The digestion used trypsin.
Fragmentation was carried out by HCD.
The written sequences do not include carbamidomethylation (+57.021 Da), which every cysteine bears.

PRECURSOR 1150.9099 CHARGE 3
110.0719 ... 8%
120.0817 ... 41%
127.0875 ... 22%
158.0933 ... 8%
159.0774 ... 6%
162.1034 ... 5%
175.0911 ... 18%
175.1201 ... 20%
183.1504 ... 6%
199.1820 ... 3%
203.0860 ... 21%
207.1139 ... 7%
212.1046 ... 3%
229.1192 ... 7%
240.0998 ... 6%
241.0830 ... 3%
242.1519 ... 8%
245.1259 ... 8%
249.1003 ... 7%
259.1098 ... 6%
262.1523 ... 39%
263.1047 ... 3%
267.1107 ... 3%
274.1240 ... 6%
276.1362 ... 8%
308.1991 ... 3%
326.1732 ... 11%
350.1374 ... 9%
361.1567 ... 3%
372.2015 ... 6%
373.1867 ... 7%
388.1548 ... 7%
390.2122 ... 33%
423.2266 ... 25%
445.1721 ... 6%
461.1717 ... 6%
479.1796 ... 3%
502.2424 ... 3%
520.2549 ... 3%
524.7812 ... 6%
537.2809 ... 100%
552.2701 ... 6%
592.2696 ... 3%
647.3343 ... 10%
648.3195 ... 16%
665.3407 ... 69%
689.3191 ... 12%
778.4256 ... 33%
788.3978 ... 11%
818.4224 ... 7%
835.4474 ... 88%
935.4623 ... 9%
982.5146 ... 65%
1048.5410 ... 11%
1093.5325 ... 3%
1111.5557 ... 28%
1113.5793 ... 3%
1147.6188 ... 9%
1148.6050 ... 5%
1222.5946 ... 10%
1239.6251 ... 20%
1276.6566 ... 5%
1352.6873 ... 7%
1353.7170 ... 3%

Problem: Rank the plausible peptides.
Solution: AMASPPLDEHVFLVESFDLIQEFGLQFQSR (prob. 99%)

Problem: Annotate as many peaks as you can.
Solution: y4+ at 537.2809, y7+ at 835.4474, y5+ at 665.3407, y8+ at 982.5146, imm. F at 120.0817, y2+ at 262.1523, y6+ at 778.4256, y3+ at 390.2122, y9+ at 1111.5557, int(PPLD) at 423.2266, b2+ at 203.0860, y1+ at 175.1201, y10+ at 1239.6251, a2+ at 175.0911, int(PLD) at 326.1732, y10-NH3+ at 1222.5946, y5-H2O+ at 647.3343, int(SFD) at 350.1374, imm. H at 110.0719, y1-NH3+ at 158.0933, int(IQ) at 242.1519, int(QF) at 276.1362, y2-NH3+ at 245.1259, y3-NH3+ at 373.1867, y7-NH3+ at 818.4224, int(LD) at 229.1192, int(EH-H2O) at 249.1003, y3-H2O+ at 372.2015, int(AS) at 159.0774, int(PPLDE) at 552.2701, b3+ at 274.1240, int(FD) at 263.1047, y4-NH3+ at 520.2549, int(PPL) at 308.1991, b4+ at 361.1567, int(ESFD) at 479.1796, int(EH) at 267.1107

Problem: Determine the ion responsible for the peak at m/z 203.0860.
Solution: Ion b2+ is the peak at m/z 203.0860: the first 2 residues (AM), charge 1+.

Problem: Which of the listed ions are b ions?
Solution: b2, b3 and b4.

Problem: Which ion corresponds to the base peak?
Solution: m/z 537.2809 is y4+: the last 4 residues (FQSR), charge 1+.

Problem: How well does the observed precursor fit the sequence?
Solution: m/z (calc) = 1150.9061; error = +3.3 ppm.